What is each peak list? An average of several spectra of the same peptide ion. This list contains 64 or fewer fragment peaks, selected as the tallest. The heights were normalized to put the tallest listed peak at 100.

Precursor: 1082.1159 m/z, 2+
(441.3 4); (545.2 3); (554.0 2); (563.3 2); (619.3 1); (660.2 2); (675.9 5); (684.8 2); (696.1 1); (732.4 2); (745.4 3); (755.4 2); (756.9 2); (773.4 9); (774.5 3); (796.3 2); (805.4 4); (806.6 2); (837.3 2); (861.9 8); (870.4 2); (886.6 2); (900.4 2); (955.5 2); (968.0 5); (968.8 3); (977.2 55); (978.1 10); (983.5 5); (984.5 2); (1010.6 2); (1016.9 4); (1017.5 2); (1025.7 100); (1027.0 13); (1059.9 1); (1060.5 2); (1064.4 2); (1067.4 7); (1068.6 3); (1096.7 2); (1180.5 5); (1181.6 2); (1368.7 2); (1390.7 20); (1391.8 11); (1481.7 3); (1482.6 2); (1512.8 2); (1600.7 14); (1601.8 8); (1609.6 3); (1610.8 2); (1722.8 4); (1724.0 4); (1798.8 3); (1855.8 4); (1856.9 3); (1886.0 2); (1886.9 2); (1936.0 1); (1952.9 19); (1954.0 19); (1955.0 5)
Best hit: LPPGPTPLPIIGNTLQIYMK
ID confidence: firm, 99%
Modifications: none
Calculated mass: 2162.2173 Da
Backbone bonds with an ion: 15 of 19
Species: Rattus norvegicus
Interpreted peaks:
1025.7	y19++
977.2	y18++
1390.7	y12
1954.0	y18 M+1
1952.9	y18
1600.7	y14
1391.8	y12 M+1
773.4	b8
1601.8	y14 M+1
1067.4	y9
983.5	b10
1180.5	y10
968.0	y18-H2O++
1724.0	b17 M+1
1722.8	b17
1855.8	y17
441.3	y3
1609.6	b16
1798.8	y16
1856.9	y17 M+1
545.2	b6-H2O
774.5	b8 M+1
745.4	a8
1481.7	b15
563.3	b6
984.5	b10 M+1
660.2	b7
1096.7	b11
1886.9	b18 M+1
1181.6	y10 M+1
1368.7	b14
1482.6	b15 M+1
870.4	b9
1886.0	b18

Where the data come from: Sample organism: Rattus norvegicus. Acquired with CID fragmentation. Fragments were measured at unit resolution, so match them within 0.5 m/z.